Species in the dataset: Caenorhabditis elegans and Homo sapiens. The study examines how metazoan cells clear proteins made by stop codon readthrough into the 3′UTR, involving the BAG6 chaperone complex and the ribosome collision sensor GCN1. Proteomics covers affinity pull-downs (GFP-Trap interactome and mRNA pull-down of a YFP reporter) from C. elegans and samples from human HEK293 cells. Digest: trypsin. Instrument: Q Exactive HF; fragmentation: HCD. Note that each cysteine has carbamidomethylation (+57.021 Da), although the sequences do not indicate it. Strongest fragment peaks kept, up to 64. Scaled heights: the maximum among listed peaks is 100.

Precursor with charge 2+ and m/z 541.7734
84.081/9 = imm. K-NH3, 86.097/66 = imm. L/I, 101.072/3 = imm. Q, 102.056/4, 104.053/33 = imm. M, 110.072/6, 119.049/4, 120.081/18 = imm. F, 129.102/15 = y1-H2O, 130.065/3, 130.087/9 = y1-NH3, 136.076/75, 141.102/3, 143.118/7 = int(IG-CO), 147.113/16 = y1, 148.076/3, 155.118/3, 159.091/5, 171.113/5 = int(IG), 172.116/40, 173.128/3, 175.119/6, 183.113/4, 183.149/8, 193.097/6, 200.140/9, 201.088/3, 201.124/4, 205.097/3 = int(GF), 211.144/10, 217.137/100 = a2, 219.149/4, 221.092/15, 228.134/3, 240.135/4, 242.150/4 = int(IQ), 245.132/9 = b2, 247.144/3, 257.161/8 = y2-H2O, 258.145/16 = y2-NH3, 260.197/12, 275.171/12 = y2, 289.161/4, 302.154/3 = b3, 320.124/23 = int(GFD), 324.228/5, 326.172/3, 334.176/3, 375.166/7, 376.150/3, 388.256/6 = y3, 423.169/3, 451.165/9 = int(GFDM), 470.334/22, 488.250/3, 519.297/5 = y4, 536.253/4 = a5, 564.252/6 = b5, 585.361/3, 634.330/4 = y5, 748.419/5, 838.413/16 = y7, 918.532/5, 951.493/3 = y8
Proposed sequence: MIGFDMIQK 99%
Modifications: none | Molecular formula: C48H79N11O13S2 | Mass error: +2.1 ppm | Share of listed intensity explained: 57% | Backbone bonds with an ion: 8 of 8 | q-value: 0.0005 | Species: Caenorhabditis elegans | Measured neutral mass: 1081.532 Da | Order taken from the database: none
Probably mixed in: YGLYDPILK, charge 2, m/z 541.30; its peaks: 221.092 (b2); 260.197 (y2); 334.176 (b3); 470.334 (y4); 585.361 (y5); 918.532 (y8)